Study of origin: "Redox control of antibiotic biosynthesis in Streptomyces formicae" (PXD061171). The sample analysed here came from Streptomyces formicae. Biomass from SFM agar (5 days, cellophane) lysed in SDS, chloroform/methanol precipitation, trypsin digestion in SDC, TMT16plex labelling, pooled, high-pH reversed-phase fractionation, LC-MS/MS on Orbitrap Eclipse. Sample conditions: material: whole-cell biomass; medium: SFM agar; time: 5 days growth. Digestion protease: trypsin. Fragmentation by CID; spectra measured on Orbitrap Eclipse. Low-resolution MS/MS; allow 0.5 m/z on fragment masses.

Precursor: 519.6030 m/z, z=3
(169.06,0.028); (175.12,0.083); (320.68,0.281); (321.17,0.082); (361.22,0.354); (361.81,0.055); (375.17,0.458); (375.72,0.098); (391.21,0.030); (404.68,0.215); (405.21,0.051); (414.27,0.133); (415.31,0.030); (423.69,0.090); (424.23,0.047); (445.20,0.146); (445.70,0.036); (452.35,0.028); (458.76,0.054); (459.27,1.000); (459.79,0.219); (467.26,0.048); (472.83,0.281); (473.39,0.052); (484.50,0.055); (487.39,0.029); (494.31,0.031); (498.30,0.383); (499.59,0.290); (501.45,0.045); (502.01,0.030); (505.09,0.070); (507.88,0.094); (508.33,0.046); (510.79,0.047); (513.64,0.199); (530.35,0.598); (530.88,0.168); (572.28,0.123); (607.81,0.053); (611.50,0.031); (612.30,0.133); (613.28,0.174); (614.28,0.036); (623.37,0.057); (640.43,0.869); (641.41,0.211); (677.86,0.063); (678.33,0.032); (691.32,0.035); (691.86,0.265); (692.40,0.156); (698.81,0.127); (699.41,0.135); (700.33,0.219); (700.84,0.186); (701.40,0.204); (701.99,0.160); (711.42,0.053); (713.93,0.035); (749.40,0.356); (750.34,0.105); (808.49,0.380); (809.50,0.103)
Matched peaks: 175.12 (y1 +R) | 414.27 (y4 +APA) | 640.43 (y6 +PE) | 320.68 (y6 2+) | 711.42 (y7 +A) | 808.49 (y8 +P) | 404.68 (y8 2+) | 473.39 (y9 2+ +H) | 612.30 (b2 +(tmtpro)-C(cam)F) | 749.40 (b3 +H) | 375.17 (b3 2+) | 423.69 (b4 2+ +P) | 459.27 (b5 2+ +A) | 507.88 (b6 2+ +P) | 572.28 (b7 2+ +E) | 607.81 (b8 2+ +A) | 691.86 (b10 2+ +PA) | 513.64 (precursor-H2O 3+) | 415.31 (y4 isotope) | 641.41 (y6 isotope) | 750.34 (b3 isotope) | 809.50 (y8 isotope)
Proposed peptide: (tmtpro)-C(cam)FHPAPEAPAR
Chance of being right: 99%
PTMs: a TMTpro tag on the N-terminus and carbamidomethylation on C1
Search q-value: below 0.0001
From protein: Thioesterase in siderophore biosynthesis gene cluster (KY5_5449c, A0A291QG15)
Species: Streptomyces formicae
Order not fixed by the main ion series: C1-F2, P9-A10